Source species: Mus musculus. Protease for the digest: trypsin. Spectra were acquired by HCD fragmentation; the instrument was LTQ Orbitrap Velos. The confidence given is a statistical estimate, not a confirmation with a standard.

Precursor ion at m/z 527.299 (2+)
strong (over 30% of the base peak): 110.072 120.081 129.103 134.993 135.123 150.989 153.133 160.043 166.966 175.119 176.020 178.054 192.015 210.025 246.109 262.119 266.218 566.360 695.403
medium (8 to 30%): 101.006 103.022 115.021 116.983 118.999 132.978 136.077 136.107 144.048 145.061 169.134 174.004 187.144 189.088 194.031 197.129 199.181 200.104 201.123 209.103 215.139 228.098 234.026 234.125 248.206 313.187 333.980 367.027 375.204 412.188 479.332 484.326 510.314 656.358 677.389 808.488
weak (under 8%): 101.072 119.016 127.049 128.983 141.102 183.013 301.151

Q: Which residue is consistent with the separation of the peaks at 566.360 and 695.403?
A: A residue mass of 129.043, that of glutamate (E), matches the observed gap of 129.043.

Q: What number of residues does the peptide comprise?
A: 11 residues.

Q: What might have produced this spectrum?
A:
1. SGTIESGGVLK[Label:13C(6)] (99%)

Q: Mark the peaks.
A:
- b2-H2O, 127.049
- y1-H2O, 135.123
- y1-NH3, 136.107
- b2, 145.061
- y1, 153.133
- b3-H2O, 228.098
- b3, 246.109
- y2-H2O, 248.206
- y2, 266.218
- SGGV internal, 301.151
- y5, 479.332
- y6, 566.360
- y7-H2O, 677.389
- y7, 695.403
- y8, 808.488